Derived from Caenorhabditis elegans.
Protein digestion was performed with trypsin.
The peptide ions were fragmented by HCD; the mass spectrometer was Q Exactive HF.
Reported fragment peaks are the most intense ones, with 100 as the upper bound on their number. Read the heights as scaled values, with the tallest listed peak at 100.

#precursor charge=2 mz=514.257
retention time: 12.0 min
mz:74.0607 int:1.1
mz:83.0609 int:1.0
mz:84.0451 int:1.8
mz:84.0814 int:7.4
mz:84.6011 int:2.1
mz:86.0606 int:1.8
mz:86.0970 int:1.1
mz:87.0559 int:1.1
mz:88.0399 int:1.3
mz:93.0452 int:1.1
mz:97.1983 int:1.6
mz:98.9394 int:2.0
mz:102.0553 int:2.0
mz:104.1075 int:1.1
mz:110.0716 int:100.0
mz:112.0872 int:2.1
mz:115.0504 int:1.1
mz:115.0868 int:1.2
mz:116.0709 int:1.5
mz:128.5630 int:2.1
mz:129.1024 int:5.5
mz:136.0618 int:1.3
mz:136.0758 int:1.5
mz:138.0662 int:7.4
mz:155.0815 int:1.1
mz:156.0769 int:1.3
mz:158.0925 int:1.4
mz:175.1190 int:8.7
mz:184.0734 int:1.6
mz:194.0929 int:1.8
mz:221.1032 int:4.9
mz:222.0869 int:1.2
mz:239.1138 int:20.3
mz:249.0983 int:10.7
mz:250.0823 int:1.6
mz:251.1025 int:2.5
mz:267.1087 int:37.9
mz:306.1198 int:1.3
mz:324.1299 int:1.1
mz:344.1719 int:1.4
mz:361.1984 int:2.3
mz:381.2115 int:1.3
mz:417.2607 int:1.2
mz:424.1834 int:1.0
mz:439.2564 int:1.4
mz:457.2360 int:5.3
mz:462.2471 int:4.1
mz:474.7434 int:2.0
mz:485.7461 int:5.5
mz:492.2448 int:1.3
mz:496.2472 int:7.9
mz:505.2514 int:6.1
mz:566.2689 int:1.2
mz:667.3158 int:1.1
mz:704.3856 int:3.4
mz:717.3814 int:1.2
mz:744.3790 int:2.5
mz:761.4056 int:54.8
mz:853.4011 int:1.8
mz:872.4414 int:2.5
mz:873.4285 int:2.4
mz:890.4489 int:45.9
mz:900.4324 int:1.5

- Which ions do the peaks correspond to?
  Imm-T: 74.0607
Imm-E-H2O: 84.0451
Imm-E: 102.0553
Imm-H: 110.0716
Imm-R-NH3: 112.0872
y1-NH3: 158.0925
y1: 175.1190
a2: 239.1138
b2-H2O: 249.0983
b2: 267.1087
b3-H2O: 306.1198
b3: 324.1299
y2-NH3: 344.1719
y2: 361.1984
y3: 462.2471
parent-H2O++: 505.2514
b4: 566.2689
b5: 667.3158
y4: 704.3856
y5-NH3: 744.3790
y5: 761.4056
b6: 853.4011
y6-H2O: 872.4414
y6-NH3: 873.4285
y6: 890.4489

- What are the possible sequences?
  HEGK(gg)TWR [firm, 99%]

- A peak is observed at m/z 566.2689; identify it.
  The ion at m/z 566.2689 is b4, corresponding to the first 4 residues (HEGK), charge 1+.